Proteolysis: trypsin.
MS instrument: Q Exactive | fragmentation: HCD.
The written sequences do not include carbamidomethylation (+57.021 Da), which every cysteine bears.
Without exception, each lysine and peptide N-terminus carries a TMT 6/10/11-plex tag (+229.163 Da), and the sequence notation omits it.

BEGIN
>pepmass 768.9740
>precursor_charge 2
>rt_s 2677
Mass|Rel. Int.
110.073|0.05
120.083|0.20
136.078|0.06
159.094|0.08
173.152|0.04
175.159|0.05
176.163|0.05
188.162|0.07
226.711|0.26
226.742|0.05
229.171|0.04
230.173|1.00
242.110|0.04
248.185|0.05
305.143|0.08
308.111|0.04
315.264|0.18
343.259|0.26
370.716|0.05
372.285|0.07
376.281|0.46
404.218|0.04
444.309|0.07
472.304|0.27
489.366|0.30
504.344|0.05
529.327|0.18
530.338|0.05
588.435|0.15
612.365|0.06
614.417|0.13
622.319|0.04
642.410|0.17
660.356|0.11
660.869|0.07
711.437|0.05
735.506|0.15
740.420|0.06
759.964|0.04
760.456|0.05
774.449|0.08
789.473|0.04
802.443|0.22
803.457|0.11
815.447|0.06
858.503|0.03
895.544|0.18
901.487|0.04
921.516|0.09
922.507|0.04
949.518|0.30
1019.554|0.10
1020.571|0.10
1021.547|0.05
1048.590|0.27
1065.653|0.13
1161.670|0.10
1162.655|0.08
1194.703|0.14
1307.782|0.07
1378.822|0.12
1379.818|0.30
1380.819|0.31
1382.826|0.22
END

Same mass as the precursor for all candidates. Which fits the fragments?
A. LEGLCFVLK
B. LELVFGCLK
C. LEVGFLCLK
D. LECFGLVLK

A; LEGLCFVLK.

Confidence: 0.99
Peak identities: 120.083 (F immonium); 230.173 (tag ion); 308.111 (internal CF); 315.264 (a1+); 343.259 (b1+); 376.281 (y1+); 444.309 (a2+); 472.304 (b2+); 489.366 (y2+); 529.327 (b3+); 530.338 (b3+ M+1); 588.435 (y3+); 614.417 (a4+); 642.410 (b4+); 735.506 (y4+); 759.964 (p-H2O++); 760.456 (p-NH3++); 774.449 (a5+); 802.443 (b5+); 803.457 (b5+ M+1); 895.544 (y5+); 921.516 (a6+); 922.507 (a6+ M+1); 949.518 (b6+); 1048.590 (b7+); 1065.653 (y7+); 1161.670 (b8+); 1162.655 (b8+ M+1); 1194.703 (y8+)